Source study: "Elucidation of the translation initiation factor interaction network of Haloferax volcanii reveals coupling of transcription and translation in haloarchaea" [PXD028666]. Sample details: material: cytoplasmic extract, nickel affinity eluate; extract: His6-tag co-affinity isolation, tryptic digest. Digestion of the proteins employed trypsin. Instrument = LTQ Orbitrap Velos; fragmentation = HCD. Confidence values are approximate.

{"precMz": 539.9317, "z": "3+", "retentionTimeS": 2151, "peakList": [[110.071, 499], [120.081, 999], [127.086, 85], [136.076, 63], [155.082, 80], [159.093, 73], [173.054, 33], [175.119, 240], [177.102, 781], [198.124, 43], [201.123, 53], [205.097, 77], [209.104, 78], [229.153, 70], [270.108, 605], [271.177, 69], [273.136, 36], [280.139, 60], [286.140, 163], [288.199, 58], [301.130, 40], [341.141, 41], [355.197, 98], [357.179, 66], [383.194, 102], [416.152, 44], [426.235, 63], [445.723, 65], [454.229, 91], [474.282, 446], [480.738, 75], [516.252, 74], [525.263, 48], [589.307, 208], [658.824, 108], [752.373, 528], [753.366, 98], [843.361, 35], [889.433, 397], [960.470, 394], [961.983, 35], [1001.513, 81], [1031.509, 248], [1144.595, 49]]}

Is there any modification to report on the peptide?
No, there is none to report.

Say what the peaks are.
175.12: y1 +R; 288.20: y2 +L; 474.28: y3 +W; 589.31: y4 +D; 752.37: y5 +Y; 889.43: y6 +H; 960.47: y7 +A; 480.74: y7++; 1031.51: y8 +A; 516.25: y8++; 1144.60: y9 +L; 658.82: y11++ +GD; 205.10: b2 +GF; 271.18: y2-NH3; 177.10: a2; 127.09: int PG-CO; 155.08: int PG; 173.05: int GD; 209.10: int AH; 270.11: int PGD; 273.14: int HY-CO; 280.14: int AAH; 286.14: int GDL; 301.13: int HY; 357.18: int GDLA; 383.19: int PGDL; 454.23: int PGDLA; 525.26: int PGDLAA; 110.07: imm H; 120.08: imm F; 136.08: imm Y; 159.09: imm W

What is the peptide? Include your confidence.
GFPGDLAAHYDWLR
Probability: 99%

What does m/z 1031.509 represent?
Peak at m/z 1031.509, assigned y8: the last 8 residues (AAHYDWLR), charge 1+.

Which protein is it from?
NAD(P)-binding protein (FQA18_10445, A0A558GAA5), residues 218 to 231; it is shared, with other genes numbering 2.

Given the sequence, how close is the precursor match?
The deviation from the calculated m/z of 539.9318 is -0.2 ppm.